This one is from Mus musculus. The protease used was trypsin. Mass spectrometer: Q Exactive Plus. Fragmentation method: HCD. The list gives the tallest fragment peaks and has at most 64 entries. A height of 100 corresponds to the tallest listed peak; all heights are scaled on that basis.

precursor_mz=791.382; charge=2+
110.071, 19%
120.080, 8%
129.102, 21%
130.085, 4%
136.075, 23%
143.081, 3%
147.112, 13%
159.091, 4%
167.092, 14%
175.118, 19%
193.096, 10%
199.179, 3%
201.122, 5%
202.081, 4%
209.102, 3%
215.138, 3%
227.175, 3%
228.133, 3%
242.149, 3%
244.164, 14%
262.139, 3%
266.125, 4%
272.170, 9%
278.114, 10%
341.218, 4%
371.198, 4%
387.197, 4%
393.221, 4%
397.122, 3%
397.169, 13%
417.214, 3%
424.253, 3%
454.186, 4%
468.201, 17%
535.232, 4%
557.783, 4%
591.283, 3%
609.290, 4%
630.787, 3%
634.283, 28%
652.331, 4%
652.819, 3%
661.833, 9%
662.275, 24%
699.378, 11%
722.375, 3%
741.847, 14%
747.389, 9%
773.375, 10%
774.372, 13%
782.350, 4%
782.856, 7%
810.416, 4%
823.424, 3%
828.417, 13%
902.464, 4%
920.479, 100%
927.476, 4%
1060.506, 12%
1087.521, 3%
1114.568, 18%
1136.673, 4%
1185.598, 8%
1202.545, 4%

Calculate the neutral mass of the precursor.
A neutral mass of 1580.749 Da follows from (m/z − 1.00728) × 2.

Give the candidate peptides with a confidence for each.
VC(+57.02)HAH(+57.02)PTLSEAFR
Confidence in the match: 0.90

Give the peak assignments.
110.071 -> imm(H), 120.080 -> imm(F), 175.118 -> y1, 201.122 -> LS internal, 209.102 -> HA internal, 215.138 -> TL internal, 266.125 -> AH(+57.02) internal, 393.221 -> y3, 397.169 -> b3, 468.201 -> b4, 557.783 -> y9(2+), 591.283 -> y5-18, 609.290 -> y5, 630.787 -> b11(2+), 634.283 -> a5, 652.819 -> y11-18(2+), 661.833 -> y11(2+), 662.275 -> b5, 722.375 -> y6, 741.847 -> y12(2+), 782.856 -> precursor-17(2+), 823.424 -> y7, 902.464 -> y8-18, 920.479 -> y8, 1060.506 -> b9, 1114.568 -> y9, 1185.598 -> y10

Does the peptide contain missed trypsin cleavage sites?
None.

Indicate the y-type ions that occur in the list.
y1, y3, y5, y6, y7, y8, y9, y10, y11 and y12.

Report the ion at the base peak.
m/z 920.479 corresponds to y8, i.e. the last 8 residues (PTLSEAFR), charge 1+.

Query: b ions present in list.
b3, b4, b5, b9 and b11.